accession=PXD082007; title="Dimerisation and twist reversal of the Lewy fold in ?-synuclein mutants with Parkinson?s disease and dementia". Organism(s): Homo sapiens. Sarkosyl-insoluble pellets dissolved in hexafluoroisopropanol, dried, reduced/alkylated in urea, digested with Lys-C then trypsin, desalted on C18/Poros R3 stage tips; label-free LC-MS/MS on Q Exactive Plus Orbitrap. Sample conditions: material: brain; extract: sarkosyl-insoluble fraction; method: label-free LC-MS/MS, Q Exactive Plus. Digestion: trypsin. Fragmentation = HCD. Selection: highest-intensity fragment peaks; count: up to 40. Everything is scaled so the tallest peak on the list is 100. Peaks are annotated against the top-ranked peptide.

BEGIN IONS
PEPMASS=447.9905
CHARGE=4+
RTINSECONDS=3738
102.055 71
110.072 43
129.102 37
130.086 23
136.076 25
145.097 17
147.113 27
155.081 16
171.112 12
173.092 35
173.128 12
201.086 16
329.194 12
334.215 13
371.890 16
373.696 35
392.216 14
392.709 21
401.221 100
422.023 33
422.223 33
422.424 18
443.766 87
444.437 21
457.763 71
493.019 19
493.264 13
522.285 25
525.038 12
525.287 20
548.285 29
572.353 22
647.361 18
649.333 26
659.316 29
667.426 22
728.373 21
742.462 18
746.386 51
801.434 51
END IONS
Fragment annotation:
147.113  y1
548.285  y5
649.333  y6
746.386  y7
373.696  y7++
647.361  b6
801.434  b8
401.221  b8++
457.763  b9++
522.285  b10++
129.102  y1-H2O
130.086  y1-NH3
728.373  y7-H2O
392.216  b8-H2O++
392.709  b8-NH3++
155.081  internal GP
171.112  internal GI
102.055  Imm-E
136.076  Imm-Y
Call: KARAYGPGIEPTGNMVK [90%]
Theoretical neutral mass: 1787.9352 Da; Error: -1.3 ppm; Share of listed intensity explained: 57%; Bond coverage: 7 of 16; Protein's organism: Homo sapiens; Precursor neutral mass: 1787.933 Da